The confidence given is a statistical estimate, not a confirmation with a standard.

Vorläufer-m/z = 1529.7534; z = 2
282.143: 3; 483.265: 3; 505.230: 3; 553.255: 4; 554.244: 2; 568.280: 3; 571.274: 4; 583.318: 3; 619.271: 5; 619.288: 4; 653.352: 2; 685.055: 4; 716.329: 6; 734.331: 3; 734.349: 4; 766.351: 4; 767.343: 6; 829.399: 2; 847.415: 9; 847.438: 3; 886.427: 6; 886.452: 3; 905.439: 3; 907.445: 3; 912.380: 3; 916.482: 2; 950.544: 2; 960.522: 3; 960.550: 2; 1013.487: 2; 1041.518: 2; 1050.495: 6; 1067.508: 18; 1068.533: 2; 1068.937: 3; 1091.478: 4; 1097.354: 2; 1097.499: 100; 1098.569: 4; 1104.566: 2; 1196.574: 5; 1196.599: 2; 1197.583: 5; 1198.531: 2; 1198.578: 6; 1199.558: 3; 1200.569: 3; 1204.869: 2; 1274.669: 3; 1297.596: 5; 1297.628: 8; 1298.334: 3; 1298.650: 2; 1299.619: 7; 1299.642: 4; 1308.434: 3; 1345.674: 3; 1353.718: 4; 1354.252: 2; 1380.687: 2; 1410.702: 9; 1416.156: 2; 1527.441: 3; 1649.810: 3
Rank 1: [Carbamidomethyl]-EIAEAYLGYPVTNAVITVPAYFNDSQR [0.40]; or something else [0.60]
Measured neutral mass: 3057.492 Da
Fragment matches: 282.143 [b2-H2O]; 505.230 [y4]; 553.255 [b5-H2O]; 571.274 [b5]; 619.271 [y5]; 716.329 [b6-H2O]; 734.331 [b6]; 766.351 [y6]; 829.399 [b7-H2O]; 847.415 [b7]; 886.427 [b8-H2O]; 912.380 [y7-NH3]; 1067.508 [b9]; 1097.499 [y9]; 1196.574 [y10]; 1197.583 [y10+i]; 1198.578 [y10+2i]; 1297.628 [y11]; 1410.702 [y12]

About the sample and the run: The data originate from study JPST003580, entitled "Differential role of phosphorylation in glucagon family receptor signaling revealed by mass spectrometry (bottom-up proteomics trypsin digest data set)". Sample organism: Homo sapiens. Sample details: strain: FreeStyle 293-F; material: cells; treatment: GIP (1-42); dose: 1 µM; time: 10 min. Digestion: trypsin.